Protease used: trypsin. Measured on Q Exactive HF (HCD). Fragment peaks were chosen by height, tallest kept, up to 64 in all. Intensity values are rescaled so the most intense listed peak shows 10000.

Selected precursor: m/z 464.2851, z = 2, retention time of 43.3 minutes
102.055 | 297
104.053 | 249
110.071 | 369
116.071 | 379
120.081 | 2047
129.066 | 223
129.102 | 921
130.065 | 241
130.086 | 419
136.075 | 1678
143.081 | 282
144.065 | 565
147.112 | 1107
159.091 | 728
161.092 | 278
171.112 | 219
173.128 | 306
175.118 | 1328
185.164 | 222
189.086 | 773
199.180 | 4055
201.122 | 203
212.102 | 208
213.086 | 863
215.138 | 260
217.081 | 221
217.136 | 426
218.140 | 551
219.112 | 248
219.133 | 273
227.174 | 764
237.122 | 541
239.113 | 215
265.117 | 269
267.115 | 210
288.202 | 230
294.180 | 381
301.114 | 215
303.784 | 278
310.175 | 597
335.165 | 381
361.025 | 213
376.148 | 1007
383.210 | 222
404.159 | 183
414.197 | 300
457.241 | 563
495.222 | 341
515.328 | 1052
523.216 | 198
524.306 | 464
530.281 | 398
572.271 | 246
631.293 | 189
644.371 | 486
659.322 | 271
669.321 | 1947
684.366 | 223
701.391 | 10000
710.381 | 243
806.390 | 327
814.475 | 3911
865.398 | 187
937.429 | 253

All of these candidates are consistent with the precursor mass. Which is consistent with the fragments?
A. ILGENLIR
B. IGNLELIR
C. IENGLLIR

A (ILGENLIR). Per candidate, the matched b and y ions number 7 for A, 4 for B and 4 for C.

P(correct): 0.99
Fragment annotation:
m/z 102.055: immonium E
m/z 171.112: internal-LG
m/z 175.118: y1
m/z 199.180: a2
m/z 227.174: b2
m/z 288.202: y2
m/z 301.114: internal-GEN
m/z 414.197: internal-LGEN
m/z 515.328: y4
m/z 644.371: y5
m/z 684.366: y6-NH3
m/z 701.391: y6
m/z 814.475: y7
Likely interfering peptide: STTYMFEFAHR, charge 3, m/z 463.88; its peaks: b2 189.086, y4 530.281, y5 659.322, y6 806.390, y7 937.429